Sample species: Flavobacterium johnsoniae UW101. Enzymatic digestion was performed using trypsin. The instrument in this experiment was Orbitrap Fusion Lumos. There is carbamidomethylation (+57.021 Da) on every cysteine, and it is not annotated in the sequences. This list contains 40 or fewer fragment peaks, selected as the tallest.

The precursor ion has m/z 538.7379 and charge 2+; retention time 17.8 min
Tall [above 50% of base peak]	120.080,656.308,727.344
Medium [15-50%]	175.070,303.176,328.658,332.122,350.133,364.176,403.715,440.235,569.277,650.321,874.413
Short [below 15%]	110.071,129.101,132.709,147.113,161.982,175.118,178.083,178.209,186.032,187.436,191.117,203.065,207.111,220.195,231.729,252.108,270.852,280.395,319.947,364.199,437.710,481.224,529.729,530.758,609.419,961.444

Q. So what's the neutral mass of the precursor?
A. A neutral mass of 1075.461 Da follows from (m/z − 1.00728) × 2.

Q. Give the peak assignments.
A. H immonium = 110.071, F immonium = 120.080, a2 = 175.070, y1 = 175.118, b2 = 203.065, y3 = 303.176, y6++ = 328.658, b3-H2O = 332.122, b3 = 350.133, y7++ = 364.176, y8++ = 437.710, y4 = 440.235, y9++ = 481.224, parent-H2O++ = 529.729, y5 = 569.277, y6 = 656.308, y7 = 727.344, y8 = 874.413, y9 = 961.444

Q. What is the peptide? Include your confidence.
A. DSFASEHGAR (0.99)